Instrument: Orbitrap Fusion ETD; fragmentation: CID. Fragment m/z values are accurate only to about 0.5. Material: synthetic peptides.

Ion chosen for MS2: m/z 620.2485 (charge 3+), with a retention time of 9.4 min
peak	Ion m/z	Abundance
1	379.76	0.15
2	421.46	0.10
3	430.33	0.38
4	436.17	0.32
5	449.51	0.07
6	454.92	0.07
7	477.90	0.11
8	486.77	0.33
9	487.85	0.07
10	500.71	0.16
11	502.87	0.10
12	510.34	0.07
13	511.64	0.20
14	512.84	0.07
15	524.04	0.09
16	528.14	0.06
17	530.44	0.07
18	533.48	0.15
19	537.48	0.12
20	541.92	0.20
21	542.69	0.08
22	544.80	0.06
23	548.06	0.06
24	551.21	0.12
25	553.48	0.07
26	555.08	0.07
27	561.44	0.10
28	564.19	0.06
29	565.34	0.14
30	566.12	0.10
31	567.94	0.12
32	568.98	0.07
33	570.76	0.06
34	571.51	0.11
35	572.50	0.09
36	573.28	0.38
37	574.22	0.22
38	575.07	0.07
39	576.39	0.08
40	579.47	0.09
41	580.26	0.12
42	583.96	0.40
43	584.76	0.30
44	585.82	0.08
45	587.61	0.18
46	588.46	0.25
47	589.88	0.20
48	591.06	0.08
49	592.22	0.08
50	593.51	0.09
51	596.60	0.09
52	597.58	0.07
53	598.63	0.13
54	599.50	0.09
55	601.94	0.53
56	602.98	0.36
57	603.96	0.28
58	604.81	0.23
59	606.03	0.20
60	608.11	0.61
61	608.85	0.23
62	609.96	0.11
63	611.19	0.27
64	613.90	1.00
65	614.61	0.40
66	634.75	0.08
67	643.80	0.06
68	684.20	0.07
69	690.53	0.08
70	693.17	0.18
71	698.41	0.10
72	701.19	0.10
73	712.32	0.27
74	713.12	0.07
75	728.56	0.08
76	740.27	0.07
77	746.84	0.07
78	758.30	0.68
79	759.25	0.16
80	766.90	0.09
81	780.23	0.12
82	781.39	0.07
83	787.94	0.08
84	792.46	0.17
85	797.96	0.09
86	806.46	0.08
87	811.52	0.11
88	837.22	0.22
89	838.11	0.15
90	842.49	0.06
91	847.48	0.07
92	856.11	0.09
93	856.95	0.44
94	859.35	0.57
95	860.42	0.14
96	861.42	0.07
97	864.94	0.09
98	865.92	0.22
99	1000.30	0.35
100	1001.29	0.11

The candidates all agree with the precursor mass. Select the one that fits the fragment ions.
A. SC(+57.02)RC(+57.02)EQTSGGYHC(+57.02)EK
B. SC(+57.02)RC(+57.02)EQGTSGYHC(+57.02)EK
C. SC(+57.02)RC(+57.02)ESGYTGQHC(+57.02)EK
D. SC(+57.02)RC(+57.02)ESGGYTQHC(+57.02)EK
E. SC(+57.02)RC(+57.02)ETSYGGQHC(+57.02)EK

C, sequence SC(+57.02)RC(+57.02)ESGYTGQHC(+57.02)EK.

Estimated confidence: 99%
Matched peaks: {"758.30": "y(6)", "859.35": "y(7)", "856.95": "b(14)++", "614.61": "prec-H2O+++", "583.96": "y(10)++", "430.33": "y(7)++", "573.28": "y(4)", "1000.30": "b(8)", "436.17": "y(3)", "712.32": "b(12)++", "837.22": "b(7)", "511.64": "y(8)++", "693.17": "b(5)", "792.46": "b(13)++", "500.71": "b(8)++", "759.25": "y(6) isotope", "838.11": "b(7) isotope", "860.42": "y(7) isotope", "551.21": "b(9)++", "780.23": "b(6)", "1001.29": "b(8) isotope", "701.19": "y(5)", "806.46": "y(13)++", "740.27": "y(6)-H2O", "781.39": "b(6) isotope", "564.19": "b(4)", "643.80": "b(11)++"}